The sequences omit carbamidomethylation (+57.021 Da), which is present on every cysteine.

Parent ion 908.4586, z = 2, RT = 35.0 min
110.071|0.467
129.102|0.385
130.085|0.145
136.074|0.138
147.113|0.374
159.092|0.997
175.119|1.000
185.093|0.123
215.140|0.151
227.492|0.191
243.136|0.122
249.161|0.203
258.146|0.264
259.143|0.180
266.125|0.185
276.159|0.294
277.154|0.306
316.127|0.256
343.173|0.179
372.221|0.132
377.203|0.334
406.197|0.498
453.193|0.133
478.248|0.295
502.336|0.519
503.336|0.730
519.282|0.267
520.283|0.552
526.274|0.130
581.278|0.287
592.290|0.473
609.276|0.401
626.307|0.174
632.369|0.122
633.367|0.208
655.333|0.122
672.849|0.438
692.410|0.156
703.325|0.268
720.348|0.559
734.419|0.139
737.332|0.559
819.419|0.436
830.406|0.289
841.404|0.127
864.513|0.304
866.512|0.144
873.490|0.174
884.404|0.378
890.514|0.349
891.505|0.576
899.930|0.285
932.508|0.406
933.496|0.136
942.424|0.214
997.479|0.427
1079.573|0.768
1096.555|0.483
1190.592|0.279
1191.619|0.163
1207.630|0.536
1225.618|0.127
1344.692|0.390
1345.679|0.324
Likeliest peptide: GVWEHQFLVQNTTEK - 99%
Calculated mass: 1814.8951 Da
Precursor error: +4.1 ppm
Bonds covered: 13 of 14
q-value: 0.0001
Taxon: Bos taurus
Observed mass: 1814.903 Da
Order taken from the database: G1-V2
Peak annotations:
ion	m/z
imm(H)	110.07
a2+	129.10
y1-NH3+	130.09
y1+	147.11
imm(W)	159.09
y2-H2O+	258.15
int. HQ	266.13
y2+	276.16
int. WE	316.13
b3+	343.17
y3+	377.20
y4+	478.25
int. HQFL	526.27
a5+	581.28
y5+	592.29
b5+	609.28
y11++	672.85
y6-NH3+	703.33
y6+	720.35
b6+	737.33
y7+	819.42
y13++	830.41
b7+	884.40
parent-NH3++	899.93
y8+	932.51
b8+	997.48
y9+	1079.57
b9+	1096.56
y10-NH3+	1190.59
y10+	1207.63
y11+	1344.69

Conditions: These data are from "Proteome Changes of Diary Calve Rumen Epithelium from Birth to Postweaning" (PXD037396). The sample was taken from Bos taurus. Experimental condition: strain: Holstein; material: rumen epithelium. Proteins were cut into peptides with trypsin. For these measurements the instrument was Q Exactive HF and fragmentation was done by HCD.